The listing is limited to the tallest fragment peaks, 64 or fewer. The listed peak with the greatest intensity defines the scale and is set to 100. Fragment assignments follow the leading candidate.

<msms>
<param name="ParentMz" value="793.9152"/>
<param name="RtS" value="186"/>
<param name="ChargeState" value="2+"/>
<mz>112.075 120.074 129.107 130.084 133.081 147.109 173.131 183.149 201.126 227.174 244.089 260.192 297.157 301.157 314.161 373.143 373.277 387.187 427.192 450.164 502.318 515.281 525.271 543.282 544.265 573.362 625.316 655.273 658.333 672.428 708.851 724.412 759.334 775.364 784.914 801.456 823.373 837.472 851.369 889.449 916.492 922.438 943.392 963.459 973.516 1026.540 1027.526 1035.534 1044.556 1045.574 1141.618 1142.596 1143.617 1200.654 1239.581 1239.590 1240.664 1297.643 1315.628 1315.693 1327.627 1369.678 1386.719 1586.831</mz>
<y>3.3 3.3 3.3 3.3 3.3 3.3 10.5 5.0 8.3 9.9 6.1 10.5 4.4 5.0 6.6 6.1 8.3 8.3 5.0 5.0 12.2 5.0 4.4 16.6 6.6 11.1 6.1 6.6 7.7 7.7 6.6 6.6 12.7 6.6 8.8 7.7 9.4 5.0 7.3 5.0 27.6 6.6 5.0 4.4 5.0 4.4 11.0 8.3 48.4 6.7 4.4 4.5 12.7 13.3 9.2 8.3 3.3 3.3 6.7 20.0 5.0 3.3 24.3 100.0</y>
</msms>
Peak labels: 260.192 (y2+), 373.277 (y3+), 502.318 (y4+), 573.362 (y5+), 672.428 (y6+), 801.456 (y7+), 916.492 (y8+), 1044.556 (y9+), 1143.617 (y10+), 1200.654 (y11+), 1315.693 (y12+), 658.333 (y12++), 1386.719 (y13+), 201.126 (b2+), 387.187 (b4+), 543.282 (b6+), 1327.627 (b13+), 130.084 (y1-NH3+), 1026.540 (y9-H2O+), 1027.526 (y9-NH3+), 1297.643 (y12-H2O+), 1369.678 (y13-NH3+), 525.271 (b6-H2O+), 173.131 (a2+), 515.281 (a6+), 784.914 (p-H2O++), 1586.831 (p+), 227.174 (II internal)
Shortlist:
  SLADGVQDEVAEIIK (very strong, 99%)
Formula: C68H115N17O26
Monoisotopic mass: 1585.8199 Da
Matched intensity: 66%
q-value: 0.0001
Measured neutral mass: 1585.816 Da
Order taken from the database: S1-L2, I14-K15

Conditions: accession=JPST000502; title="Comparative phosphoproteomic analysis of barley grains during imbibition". The study asks how after-ripening, which reduces grain dormancy, changes phosphosignaling in barley embryos during water imbibition. Freshly harvested and after-ripened half-grains were imbibed for 0, 1, 3 and 10 h, and the phosphoproteomes of the dissected embryos were compared. The sample: organism: Hordeum vulgare; strain: Golden Promise; material: embryo; extract: phosphopeptide enrichment (HAMMOC, titania). Peptides were generated by digestion with trypsin. Acquired on TripleTOF 5600.